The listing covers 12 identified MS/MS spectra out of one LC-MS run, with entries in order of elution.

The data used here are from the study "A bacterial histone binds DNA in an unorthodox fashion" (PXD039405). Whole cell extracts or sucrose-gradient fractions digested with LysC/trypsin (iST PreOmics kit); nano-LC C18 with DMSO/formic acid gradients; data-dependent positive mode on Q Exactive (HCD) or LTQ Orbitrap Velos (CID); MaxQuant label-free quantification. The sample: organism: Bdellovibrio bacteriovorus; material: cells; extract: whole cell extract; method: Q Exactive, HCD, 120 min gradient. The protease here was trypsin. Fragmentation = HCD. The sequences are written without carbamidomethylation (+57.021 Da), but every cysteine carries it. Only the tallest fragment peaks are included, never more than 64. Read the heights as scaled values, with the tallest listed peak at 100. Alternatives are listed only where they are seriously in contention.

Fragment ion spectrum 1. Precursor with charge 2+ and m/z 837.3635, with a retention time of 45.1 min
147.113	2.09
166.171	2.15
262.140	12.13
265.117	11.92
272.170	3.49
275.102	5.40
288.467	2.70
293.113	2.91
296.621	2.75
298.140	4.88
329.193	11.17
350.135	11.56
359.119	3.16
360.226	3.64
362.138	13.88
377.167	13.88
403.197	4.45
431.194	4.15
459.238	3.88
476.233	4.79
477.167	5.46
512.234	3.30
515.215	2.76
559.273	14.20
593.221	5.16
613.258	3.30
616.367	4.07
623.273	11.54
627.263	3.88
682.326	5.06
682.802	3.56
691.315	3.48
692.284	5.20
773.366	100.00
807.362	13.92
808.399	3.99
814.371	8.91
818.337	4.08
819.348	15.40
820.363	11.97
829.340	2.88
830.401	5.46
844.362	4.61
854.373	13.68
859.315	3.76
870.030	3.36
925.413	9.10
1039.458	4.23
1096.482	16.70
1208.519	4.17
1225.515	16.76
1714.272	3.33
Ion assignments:
| m/z | ion |
|---|---|
| 272.170 | y2 +PR |
| 329.193 | y3 +G |
| 682.326 | y6 +SHE |
| 854.373 | y8 +GD |
| 925.413 | y9 +A |
| 1039.458 | y10 +N |
| 1096.482 | y11 +G |
| 1225.515 | y12 +E |
| 613.258 | y12(2+) |
| 691.315 | y14(2+) +GV |
| 293.113 | b2 +EY |
| 350.135 | b3 +G |
| 682.802 | y14-NH3(2+) |
| 275.102 | b2-H2O |
| 431.194 | b4-H2O |
| 265.117 | a2 |
First choice: EYGVEGNAGDSHEGPR
Probability: 99%
Other possibilities: n/a
Calculated mass: 1672.7077 Da | Bonds covered: 10 of 15 | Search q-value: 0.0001

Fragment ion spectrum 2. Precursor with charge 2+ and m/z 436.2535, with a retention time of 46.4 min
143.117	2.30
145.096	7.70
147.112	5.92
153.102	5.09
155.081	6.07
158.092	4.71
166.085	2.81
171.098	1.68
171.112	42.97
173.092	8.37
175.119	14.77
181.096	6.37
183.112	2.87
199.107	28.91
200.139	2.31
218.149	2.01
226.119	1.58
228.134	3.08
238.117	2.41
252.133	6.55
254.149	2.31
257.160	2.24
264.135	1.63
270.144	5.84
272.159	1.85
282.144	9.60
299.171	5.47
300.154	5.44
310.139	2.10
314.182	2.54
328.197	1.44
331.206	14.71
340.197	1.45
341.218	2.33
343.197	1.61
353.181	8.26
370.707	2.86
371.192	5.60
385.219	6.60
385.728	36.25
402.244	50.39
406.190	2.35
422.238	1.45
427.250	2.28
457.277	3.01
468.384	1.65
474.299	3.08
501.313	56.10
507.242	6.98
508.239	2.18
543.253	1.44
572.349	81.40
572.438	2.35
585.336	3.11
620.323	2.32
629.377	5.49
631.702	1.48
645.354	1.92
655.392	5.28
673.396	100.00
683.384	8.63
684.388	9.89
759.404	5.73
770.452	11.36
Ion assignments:
| m/z | ion |
|---|---|
| 175.119 | y1 +R |
| 331.206 | y3 +GV |
| 402.244 | y4 +A |
| 501.313 | y5 +V |
| 572.349 | y6 +A |
| 673.396 | y7 +T |
| 770.452 | y8 +P |
| 385.728 | y8(2+) |
| 199.107 | b2 +TP |
| 300.154 | b3 +T |
| 371.192 | b4 +A |
| 158.092 | y1-NH3 |
| 257.160 | y2-NH3 |
| 314.182 | y3-NH3 |
| 385.219 | y4-NH3 |
| 655.392 | y7-H2O |
| 328.197 | y7-H2O(2+) |
| 181.096 | b2-H2O |
| 282.144 | b3-H2O |
| 353.181 | b4-H2O |
| 171.112 | a2 |
| 272.159 | a3 |
| 343.197 | a4 |
| 427.250 | precursor-H2O(2+) |
| 145.096 | int TA-CO |
| 155.081 | int TA-H2O |
| 173.092 | int TA |
| 228.134 | int VAG |
| 252.133 | int PTA-H2O |
| 270.144 | int PTA |
| 299.171 | int AVAG |
First choice: TPTAVAGVR
Probability: 99%
Other possibilities: n/a
Calculated mass: 870.4923 Da | Bonds covered: 7 of 8 | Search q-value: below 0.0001

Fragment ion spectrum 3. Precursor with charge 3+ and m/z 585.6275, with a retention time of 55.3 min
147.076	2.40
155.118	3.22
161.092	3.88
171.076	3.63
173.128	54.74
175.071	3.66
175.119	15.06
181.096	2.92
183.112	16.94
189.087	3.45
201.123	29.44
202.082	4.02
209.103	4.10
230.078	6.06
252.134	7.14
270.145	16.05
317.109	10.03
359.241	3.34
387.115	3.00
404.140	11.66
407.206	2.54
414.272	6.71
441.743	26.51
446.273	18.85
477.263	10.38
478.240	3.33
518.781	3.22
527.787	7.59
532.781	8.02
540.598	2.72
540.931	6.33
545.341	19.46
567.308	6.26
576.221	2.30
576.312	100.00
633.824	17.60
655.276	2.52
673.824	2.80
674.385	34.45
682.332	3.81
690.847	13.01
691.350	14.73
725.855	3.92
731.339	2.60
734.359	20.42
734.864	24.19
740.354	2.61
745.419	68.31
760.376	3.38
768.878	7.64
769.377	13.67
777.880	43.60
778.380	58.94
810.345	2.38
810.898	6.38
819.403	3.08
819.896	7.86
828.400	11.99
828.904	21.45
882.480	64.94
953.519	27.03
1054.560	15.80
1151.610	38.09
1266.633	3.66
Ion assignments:
| m/z | ion |
|---|---|
| 175.119 | y1 +R |
| 359.241 | y3 +AI |
| 446.273 | y4 +S |
| 545.341 | y5 +V |
| 674.385 | y6 +E |
| 745.419 | y7 +A |
| 882.480 | y8 +H |
| 441.743 | y8(2+) |
| 953.519 | y9 +A |
| 477.263 | y9(2+) |
| 1054.560 | y10 +T |
| 527.787 | y10(2+) |
| 1151.610 | y11 +P |
| 576.312 | y11(2+) |
| 1266.633 | y12 +D |
| 633.824 | y12(2+) |
| 690.847 | y13(2+) +N |
| 734.359 | y14(2+) +S |
| 777.880 | y15(2+) +S |
| 828.400 | y16(2+) +T |
| 201.123 | b2 +VT |
| 518.781 | y10-H2O(2+) |
| 567.308 | y11-H2O(2+) |
| 682.332 | y13-NH3(2+) |
| 725.855 | y14-NH3(2+) |
| 768.878 | y15-H2O(2+) |
| 819.403 | y16-H2O(2+) |
| 819.896 | y16-NH3(2+) |
| 183.112 | b2-H2O |
| 270.145 | b3-H2O |
| 173.128 | a2 |
| 147.076 | int SS-CO |
| 161.092 | int TS-CO |
| 171.076 | int TS-H2O |
| 175.071 | int SS |
| 189.087 | int TS |
| 202.082 | int SN |
| 209.103 | int AH |
| 230.078 | int ND |
| 317.109 | int SND |
| 404.140 | int SSND |
| 407.206 | int PTAH |
| 478.240 | int PTAHA |
| 691.350 | y13(2+) M+1 |
| 734.864 | y14(2+) M+1 |
| 769.377 | y15-H2O(2+) M+1 |
| 778.380 | y15(2+) M+1 |
| 828.904 | y16(2+) M+1 |
First choice: VTSSNDPTAHAEVSAIR
Probability: 99%
Other possibilities: n/a
Calculated mass: 1753.8595 Da | Bonds covered: 15 of 16 | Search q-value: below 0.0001

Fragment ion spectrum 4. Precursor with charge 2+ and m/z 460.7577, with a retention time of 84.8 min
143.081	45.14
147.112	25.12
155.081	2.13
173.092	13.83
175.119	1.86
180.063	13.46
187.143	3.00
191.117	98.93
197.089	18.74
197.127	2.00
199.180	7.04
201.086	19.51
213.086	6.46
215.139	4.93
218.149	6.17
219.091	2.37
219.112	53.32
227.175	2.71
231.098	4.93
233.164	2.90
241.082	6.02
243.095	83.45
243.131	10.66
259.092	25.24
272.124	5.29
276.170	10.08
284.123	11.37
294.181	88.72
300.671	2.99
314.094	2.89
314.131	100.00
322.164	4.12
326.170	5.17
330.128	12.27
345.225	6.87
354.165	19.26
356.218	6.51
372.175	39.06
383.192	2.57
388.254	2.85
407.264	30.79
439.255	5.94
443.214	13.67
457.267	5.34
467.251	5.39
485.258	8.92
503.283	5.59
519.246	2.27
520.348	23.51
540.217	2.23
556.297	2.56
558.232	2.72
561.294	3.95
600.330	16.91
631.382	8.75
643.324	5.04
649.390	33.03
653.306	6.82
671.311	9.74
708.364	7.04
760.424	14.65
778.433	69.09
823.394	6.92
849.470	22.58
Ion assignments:
| m/z | ion |
|---|---|
| 147.112 | y1 +K |
| 294.181 | y2 +F |
| 407.264 | y3 +I |
| 520.348 | y4 +L |
| 649.390 | y5 +E |
| 778.433 | y6 +E |
| 849.470 | y7 +A |
| 143.081 | b2 +AA |
| 272.124 | b3 +E |
| 276.170 | y2-H2O |
| 631.382 | y5-H2O |
| 760.424 | y6-H2O |
| 330.128 | int AEE |
| 354.165 | int EEL-H2O |
| 356.218 | int ELI |
| 372.175 | int EEL |
| 443.214 | int AEEL |
| 485.258 | int EELI |
| 503.283 | int ELIF |
First choice: AAEELIFK
Probability: 99%
Other possibilities: n/a
Calculated mass: 919.5015 Da | Bonds covered: 7 of 7 | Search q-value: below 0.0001
Probably co-isolated: VDFTDGIR (2+, m/z 461.74): y1 175.119, y3 345.225, y5 561.294, y6 708.364, y7 823.394

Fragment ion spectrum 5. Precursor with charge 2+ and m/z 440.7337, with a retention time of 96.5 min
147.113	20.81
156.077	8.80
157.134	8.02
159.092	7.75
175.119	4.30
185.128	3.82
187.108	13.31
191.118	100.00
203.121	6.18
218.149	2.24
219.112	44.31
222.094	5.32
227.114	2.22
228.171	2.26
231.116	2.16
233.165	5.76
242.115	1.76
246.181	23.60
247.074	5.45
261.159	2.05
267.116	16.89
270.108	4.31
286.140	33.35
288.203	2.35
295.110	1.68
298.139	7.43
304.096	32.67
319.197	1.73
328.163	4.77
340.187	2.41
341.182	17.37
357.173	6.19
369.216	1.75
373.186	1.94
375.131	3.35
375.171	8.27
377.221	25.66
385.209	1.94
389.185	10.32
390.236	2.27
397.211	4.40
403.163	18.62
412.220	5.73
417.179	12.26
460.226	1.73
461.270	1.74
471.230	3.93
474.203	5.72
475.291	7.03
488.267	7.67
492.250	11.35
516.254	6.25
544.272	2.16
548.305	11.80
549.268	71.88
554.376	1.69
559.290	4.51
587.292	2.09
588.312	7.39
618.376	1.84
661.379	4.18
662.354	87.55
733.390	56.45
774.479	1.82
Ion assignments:
| m/z | ion |
|---|---|
| 147.113 | y1 +K |
| 246.181 | y2 +V |
| 377.221 | y3 +M |
| 492.250 | y4 +D |
| 549.268 | y5 +G |
| 662.354 | y6 +I |
| 733.390 | y7 +A |
| 219.112 | b2 +FA |
| 228.171 | y2-H2O |
| 191.118 | a2 |
| 157.134 | int AI-CO |
| 185.128 | int AI |
| 203.121 | int MV-CO |
| 231.116 | int MV |
| 247.074 | int DM |
| 286.140 | int IGD |
| 304.096 | int GDM |
| 403.163 | int GDMV |
| 417.179 | int IGDM |
First choice: FAIGDMVK
Probability: 99%
Other possibilities: n/a
Calculated mass: 879.4524 Da | Bonds covered: 7 of 7 | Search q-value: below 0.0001

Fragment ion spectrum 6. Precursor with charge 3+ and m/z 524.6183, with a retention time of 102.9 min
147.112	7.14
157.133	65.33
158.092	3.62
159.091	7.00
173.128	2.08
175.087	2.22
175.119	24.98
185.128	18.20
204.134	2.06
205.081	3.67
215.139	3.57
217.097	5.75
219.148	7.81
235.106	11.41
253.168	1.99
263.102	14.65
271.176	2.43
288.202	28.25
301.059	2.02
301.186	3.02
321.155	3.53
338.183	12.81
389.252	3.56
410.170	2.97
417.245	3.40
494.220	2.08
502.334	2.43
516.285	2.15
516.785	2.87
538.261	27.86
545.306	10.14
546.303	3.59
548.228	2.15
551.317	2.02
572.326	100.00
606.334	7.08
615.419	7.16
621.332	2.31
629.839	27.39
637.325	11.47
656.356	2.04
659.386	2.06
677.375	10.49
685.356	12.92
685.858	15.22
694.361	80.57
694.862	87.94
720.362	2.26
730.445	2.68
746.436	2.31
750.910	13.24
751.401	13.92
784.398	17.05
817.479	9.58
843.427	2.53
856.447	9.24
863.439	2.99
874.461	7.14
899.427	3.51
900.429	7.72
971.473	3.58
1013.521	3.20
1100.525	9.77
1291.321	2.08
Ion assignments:
| m/z | ion |
|---|---|
| 175.119 | y1 +R |
| 288.202 | y2 +L |
| 417.245 | y3 +E |
| 545.306 | y4 +Q |
| 874.461 | y7 +ESI |
| 572.326 | y9(2+) +IR |
| 629.839 | y10(2+) +D |
| 694.361 | y11(2+) +E |
| 750.910 | y12(2+) +L |
| 185.128 | b2 +AL |
| 158.092 | y1-NH3 |
| 271.176 | y2-NH3 |
| 856.447 | y7-H2O |
| 621.332 | y10-NH3(2+) |
| 685.356 | y11-H2O(2+) |
| 157.133 | a2 |
| 685.858 | y11-H2O(2+) M+1 |
| 694.862 | y11(2+) M+1 |
First choice: ALEDIRESIQELR
Probability: 99%
Other possibilities: n/a
Calculated mass: 1570.8315 Da | Bonds covered: 9 of 12 | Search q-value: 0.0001
Probably co-isolated: FDFVAEYR (2+, m/z 523.75): b2 263.102, y2 338.183, b3 410.170, y4 538.261, y5 637.325, y6 784.398, y7 899.427

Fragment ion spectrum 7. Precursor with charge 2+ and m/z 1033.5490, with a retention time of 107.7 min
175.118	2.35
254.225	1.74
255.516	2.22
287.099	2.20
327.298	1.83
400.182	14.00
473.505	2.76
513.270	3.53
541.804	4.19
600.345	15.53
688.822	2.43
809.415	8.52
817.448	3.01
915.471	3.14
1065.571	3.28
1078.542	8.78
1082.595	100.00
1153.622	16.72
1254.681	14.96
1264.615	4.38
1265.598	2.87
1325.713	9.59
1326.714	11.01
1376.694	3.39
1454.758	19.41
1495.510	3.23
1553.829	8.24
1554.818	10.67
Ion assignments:
| m/z | ion |
|---|---|
| 175.118 | y1 +R |
| 817.448 | y9 |
| 1082.595 | y12 +PPA |
| 541.804 | y12(2+) |
| 1153.622 | y13 +A |
| 1254.681 | y14 +T |
| 1325.713 | y15 +A |
| 1454.758 | y16 +E |
| 1553.829 | y17 +V |
| 400.182 | b4 |
| 513.270 | b5 +L |
| 1065.571 | y12-NH3 |
| 287.099 | int DGN |
| 1326.714 | y15 M+1 |
First choice: IDGNLVEATAPPAGTAAAIASR
Probability: 90%
Other possibilities: n/a
Calculated mass: 2065.0804 Da | Bonds covered: 9 of 21 | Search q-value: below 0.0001

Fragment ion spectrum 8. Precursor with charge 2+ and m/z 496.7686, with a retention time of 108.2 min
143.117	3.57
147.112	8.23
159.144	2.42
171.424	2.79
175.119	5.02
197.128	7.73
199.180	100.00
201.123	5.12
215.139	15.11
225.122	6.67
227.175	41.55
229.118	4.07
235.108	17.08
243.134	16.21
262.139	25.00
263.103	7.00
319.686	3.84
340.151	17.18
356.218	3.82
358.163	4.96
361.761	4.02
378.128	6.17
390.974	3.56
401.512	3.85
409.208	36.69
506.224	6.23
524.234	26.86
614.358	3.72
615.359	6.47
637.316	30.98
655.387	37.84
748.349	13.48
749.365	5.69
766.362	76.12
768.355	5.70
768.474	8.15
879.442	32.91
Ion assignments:
| m/z | ion |
|---|---|
| 147.112 | y1 +K |
| 262.139 | y2 +D |
| 409.208 | y3 +F |
| 524.234 | y4 +D |
| 637.316 | y5 +I |
| 766.362 | y6 +E |
| 879.442 | y7 +L |
| 227.175 | b2 +LL |
| 356.218 | b3 +E |
| 506.224 | y4-H2O |
| 748.349 | y6-H2O |
| 199.180 | a2 |
| 201.123 | int ID-CO |
| 215.139 | int LE-CO |
| 225.122 | int LE-H2O |
| 229.118 | int ID |
| 235.108 | int DF-CO |
| 243.134 | int LE |
| 263.103 | int DF |
| 340.151 | int EID-H2O |
| 358.163 | int EID |
| 378.128 | int DFD |
First choice: LLEIDFDK
Probability: 99%
Other possibilities: n/a
Calculated mass: 991.5226 Da | Bonds covered: 7 of 7 | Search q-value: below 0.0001

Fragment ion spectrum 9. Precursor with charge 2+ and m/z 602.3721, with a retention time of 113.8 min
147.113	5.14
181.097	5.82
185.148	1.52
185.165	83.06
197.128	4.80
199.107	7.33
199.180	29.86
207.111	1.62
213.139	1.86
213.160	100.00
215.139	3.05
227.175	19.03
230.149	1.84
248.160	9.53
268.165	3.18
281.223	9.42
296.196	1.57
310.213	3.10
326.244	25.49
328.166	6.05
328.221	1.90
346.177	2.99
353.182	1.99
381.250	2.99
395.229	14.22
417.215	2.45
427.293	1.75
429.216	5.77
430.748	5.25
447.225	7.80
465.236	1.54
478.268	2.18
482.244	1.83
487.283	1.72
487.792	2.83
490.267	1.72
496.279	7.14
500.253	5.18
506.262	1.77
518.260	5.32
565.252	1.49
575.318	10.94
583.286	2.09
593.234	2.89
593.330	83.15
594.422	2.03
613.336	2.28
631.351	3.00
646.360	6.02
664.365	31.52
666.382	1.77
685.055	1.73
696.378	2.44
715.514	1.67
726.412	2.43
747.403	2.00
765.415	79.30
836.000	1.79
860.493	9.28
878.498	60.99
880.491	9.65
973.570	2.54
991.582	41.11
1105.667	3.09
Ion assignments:
| m/z | ion |
|---|---|
| 147.113 | y1 +K |
| 248.160 | y2 +T |
| 395.229 | y3 +F |
| 496.279 | y4 +T |
| 593.330 | y5 +P |
| 664.365 | y6 +A |
| 765.415 | y7 +T |
| 878.498 | y8 +L |
| 991.582 | y9 +I |
| 213.160 | b2 +VL |
| 326.244 | b3 +I |
| 230.149 | y2-H2O |
| 478.268 | y4-H2O |
| 575.318 | y5-H2O |
| 646.360 | y6-H2O |
| 747.403 | y7-H2O |
| 860.493 | y8-H2O |
| 430.748 | y8-H2O(2+) |
| 973.570 | y9-H2O |
| 185.165 | a2 |
| 181.097 | int PT-H2O |
| 197.128 | int LT-H2O |
| 199.107 | int PT |
| 199.180 | int LI-CO |
| 215.139 | int LT |
| 227.175 | int LI |
| 310.213 | int ILT-H2O |
| 328.166 | int PTF-H2O |
| 328.221 | int ILT |
| 346.177 | int PTF |
| 417.215 | int APTF |
| 447.225 | int PTFT |
First choice: VLILTAPTFTK
Probability: 99%
Other possibilities: n/a
Calculated mass: 1202.7275 Da | Bonds covered: 9 of 10 | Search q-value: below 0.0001

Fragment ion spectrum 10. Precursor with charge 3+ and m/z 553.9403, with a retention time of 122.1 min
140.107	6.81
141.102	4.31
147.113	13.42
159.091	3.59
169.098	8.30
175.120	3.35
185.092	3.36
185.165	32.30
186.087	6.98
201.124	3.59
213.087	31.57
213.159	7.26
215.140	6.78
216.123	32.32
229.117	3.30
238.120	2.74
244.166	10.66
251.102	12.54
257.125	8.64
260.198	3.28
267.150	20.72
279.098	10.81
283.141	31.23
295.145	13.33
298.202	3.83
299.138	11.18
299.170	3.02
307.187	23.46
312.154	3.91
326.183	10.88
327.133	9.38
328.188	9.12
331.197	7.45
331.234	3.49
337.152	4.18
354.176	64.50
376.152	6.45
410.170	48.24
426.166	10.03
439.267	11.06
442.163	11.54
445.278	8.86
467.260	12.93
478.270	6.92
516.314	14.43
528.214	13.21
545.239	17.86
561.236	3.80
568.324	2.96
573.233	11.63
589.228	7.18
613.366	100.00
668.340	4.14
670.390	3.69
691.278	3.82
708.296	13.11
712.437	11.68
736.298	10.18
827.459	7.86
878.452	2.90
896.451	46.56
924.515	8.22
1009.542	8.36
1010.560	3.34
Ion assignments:
| m/z | ion |
|---|---|
| 147.113 | y1 +K |
| 260.198 | y2 +I |
| 331.234 | y3 +A |
| 445.278 | y4 +N |
| 516.314 | y5 +A |
| 613.366 | y6 +P |
| 307.187 | y6(2+) |
| 712.437 | y7 +V |
| 827.459 | y8 +D |
| 924.515 | y9 +P |
| 295.145 | b2 +FF |
| 410.170 | b3 +D |
| 573.233 | b4 +Y |
| 736.298 | b5 +Y |
| 267.150 | a2 |
| 545.239 | a4 |
| 257.125 | int ANA |
| 283.141 | int PAN |
| 299.170 | int NAI |
| 312.154 | int PDV |
| 354.176 | int PANA |
| 376.152 | int YPD |
| 426.166 | int FDY |
| 442.163 | int DYY |
| 467.260 | int PANAI |
| 589.228 | int FDYY |
First choice: FFDYYPDVPANAIK
Probability: 99%
Other possibilities: n/a
Calculated mass: 1658.7981 Da | Bonds covered: 12 of 13 | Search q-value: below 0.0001

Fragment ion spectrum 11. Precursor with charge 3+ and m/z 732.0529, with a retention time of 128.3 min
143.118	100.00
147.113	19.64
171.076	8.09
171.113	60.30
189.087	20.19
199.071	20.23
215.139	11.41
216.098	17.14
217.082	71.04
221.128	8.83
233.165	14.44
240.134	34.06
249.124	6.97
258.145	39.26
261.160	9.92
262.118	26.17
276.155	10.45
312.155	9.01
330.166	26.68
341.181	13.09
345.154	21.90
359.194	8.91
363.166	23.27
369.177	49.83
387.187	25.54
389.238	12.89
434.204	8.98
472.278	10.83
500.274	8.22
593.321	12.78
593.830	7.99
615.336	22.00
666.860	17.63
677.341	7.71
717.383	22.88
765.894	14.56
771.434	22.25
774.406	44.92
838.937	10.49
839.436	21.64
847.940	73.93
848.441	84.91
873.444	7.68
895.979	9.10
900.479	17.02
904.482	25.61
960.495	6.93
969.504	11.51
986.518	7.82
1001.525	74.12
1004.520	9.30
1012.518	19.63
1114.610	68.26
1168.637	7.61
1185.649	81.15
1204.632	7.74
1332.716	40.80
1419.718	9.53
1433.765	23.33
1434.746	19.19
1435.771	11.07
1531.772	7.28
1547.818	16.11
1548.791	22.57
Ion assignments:
| m/z | ion |
|---|---|
| 147.113 | y1 +K |
| 276.155 | y2 +E |
| 389.238 | y3 +L |
| 615.336 | y5 +PE |
| 771.434 | y6 +R |
| 900.479 | y7 +E |
| 1001.525 | y8 +T |
| 1114.610 | y9 +L |
| 1185.649 | y10 +A |
| 593.321 | y10(2+) |
| 1332.716 | y11 +F |
| 666.860 | y11(2+) |
| 1433.765 | y12 +T |
| 717.383 | y12(2+) |
| 1547.818 | y13 +N |
| 774.406 | y13(2+) |
| 847.940 | y14(2+) +F |
| 904.482 | y15(2+) +I |
| 1012.518 | y17(2+) +SE |
| 171.113 | b2 +GL |
| 258.145 | b3 +S |
| 387.187 | b4 +E |
| 500.274 | b5 +I |
| 838.937 | b15(2+) |
| 765.894 | y13-NH3(2+) |
| 839.436 | y14-NH3(2+) |
| 960.495 | y16-NH3(2+) |
| 240.134 | b3-H2O |
| 369.177 | b4-H2O |
| 143.118 | a2 |
| 359.194 | a4 |
| 472.278 | a5 |
| 189.087 | int SE-CO |
| 199.071 | int SE-H2O |
| 215.139 | int LT |
| 216.098 | int NT |
| 217.082 | int SE |
| 221.128 | int TF-CO |
| 233.165 | int IF-CO |
| 249.124 | int TF |
| 261.160 | int IF |
| 262.118 | int FN |
| 312.155 | int LSE-H2O |
| 330.166 | int LSE |
| 345.154 | int FNT-H2O |
| 363.166 | int FNT |
| 434.204 | int NTFA |
| 848.441 | y14(2+) M+1 |
First choice: GLSEIFNTFALTERPELEK
Probability: 99%
Other possibilities: n/a
Calculated mass: 2193.1317 Da | Bonds covered: 17 of 18 | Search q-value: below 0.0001

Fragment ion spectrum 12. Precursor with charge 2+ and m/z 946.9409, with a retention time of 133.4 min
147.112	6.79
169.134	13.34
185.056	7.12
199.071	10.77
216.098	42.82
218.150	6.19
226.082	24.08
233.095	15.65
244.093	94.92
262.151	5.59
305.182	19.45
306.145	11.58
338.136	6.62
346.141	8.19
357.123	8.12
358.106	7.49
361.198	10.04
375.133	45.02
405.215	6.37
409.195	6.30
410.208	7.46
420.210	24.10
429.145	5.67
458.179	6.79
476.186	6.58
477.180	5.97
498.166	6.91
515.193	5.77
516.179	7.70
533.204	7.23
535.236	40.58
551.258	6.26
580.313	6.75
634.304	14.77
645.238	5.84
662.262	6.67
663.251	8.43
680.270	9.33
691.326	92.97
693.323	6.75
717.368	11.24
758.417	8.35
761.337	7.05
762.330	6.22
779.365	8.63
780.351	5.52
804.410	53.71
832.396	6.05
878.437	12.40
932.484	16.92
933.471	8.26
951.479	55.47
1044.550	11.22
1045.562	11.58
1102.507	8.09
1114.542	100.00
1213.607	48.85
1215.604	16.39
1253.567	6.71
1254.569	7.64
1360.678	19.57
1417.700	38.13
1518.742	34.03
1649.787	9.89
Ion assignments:
| m/z | ion |
|---|---|
| 147.112 | y1 +K |
| 218.150 | y2 +A |
| 305.182 | y3 +S |
| 420.210 | y4 +D |
| 535.236 | y5 +D |
| 634.304 | y6 +V |
| 691.326 | y7 +G |
| 804.410 | y8 +L |
| 951.479 | y9 +F |
| 1114.542 | y10 +Y |
| 1213.607 | y11 +V |
| 1360.678 | y12 +F |
| 1417.700 | y13 +G |
| 1518.742 | y14 +T |
| 1649.787 | y15 +M |
| 244.093 | b2 +NE |
| 375.133 | b3 +M |
| 476.186 | b4 +T |
| 533.204 | b5 +G |
| 680.270 | b6 +F |
| 933.471 | y9-H2O |
| 226.082 | b2-H2O |
| 357.123 | b3-H2O |
| 358.106 | b3-NH3 |
| 515.193 | b5-H2O |
| 516.179 | b5-NH3 |
| 662.262 | b6-H2O |
| 663.251 | b6-NH3 |
| 216.098 | a2 |
| 233.095 | int MT |
| 306.145 | int TGF |
| 405.215 | int TGFV |
| 410.208 | int FVY |
First choice: NEMTGFVYFLGVDDSAK
Probability: 99%
Other possibilities: n/a
Calculated mass: 1891.8662 Da | Bonds covered: 15 of 16 | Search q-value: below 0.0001